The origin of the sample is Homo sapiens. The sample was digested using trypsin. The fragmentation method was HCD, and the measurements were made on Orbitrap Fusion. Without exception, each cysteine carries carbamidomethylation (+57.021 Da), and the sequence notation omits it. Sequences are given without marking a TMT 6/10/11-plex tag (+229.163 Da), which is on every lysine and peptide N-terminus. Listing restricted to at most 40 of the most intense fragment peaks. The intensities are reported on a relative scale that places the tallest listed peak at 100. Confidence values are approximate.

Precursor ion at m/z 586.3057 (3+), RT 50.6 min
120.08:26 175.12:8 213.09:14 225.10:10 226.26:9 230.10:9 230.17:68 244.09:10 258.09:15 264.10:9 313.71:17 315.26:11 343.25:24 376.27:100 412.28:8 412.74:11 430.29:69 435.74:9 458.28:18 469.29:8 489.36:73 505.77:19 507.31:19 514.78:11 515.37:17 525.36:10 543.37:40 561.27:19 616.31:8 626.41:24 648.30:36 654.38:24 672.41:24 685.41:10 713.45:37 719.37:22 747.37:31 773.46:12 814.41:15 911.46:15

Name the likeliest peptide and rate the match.
  TDDSVVPCFMK - 99%

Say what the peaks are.
376.27: y1
507.31: y2
654.38: y3
814.41: y4
911.46: y5
505.77: y6^2
561.27: b3
648.30: b4
747.37: b5
719.37: a5
120.08: imm. F
230.17: whole tag

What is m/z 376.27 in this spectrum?
mz=376.27; ion=y1; description=the last residue (K), charge 1+